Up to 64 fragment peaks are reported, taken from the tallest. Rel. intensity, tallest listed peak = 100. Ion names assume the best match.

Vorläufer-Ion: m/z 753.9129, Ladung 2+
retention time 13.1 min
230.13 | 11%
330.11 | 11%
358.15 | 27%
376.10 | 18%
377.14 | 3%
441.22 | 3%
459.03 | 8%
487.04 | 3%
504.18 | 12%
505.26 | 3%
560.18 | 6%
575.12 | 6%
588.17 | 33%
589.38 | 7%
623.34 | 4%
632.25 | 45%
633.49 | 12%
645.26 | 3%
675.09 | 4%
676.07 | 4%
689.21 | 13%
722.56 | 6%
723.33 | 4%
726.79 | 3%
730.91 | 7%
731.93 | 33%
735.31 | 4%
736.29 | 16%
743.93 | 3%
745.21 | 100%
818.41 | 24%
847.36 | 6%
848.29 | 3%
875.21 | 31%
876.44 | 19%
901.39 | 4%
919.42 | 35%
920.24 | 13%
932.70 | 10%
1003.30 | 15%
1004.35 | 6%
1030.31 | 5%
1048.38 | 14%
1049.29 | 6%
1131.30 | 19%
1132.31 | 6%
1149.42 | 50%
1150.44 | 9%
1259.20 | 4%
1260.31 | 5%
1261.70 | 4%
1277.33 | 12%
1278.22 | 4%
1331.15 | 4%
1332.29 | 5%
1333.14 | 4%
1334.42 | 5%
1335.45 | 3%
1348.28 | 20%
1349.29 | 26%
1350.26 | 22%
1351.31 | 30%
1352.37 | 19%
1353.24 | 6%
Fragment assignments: {"376.10": "y1 +K[TMT6plex]", "504.18": "y2 +Q", "632.25": "y4 +GA", "818.41": "y6 +GE", "919.42": "y7 +T", "1048.38": "y8 +E", "1149.42": "y9 +T", "459.03": "b2 +[TMT6plex]-QT", "588.17": "b3 +E", "689.21": "b4 +T", "875.21": "b6 +GE", "1003.30": "b8 +GA", "1131.30": "b9 +Q", "901.39": "y7-H2O", "1030.31": "y8-H2O", "441.22": "b2-H2O", "330.11": "a1", "560.18": "a3", "847.36": "a6", "358.15": "b1 or y1-H2O", "377.14": "y1+i", "505.26": "y2+i", "920.24": "y7+i", "1004.35": "b8+i", "1049.29": "y8+i", "1132.31": "b9+i", "1150.44": "y9+i"}
Proposed sequence: [TMT6plex]-QTETGEGAQK[TMT6plex]
Probability: 99%
Other candidates: n/a
Mods: a TMT 6/10/11-plex tag on the N-terminus and a TMT 6/10/11-plex tag on K10
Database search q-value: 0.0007
Species: Mus musculus
Measured neutral mass: 1505.811 Da

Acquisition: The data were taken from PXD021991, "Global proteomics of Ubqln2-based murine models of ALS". Species listed for the study: Homo sapiens and Mus musculus. Recorded for this sample: material: hippocampus; tmt channels: Ubqln2 knockout and wild type littermates mixed; method: TMT10-plex SPS-MS3, Orbitrap Fusion; fraction: 7. Proteins were proteolysed with trypsin. The fragments were produced by CID. Fragments were measured at unit resolution, so match them within 0.5 m/z.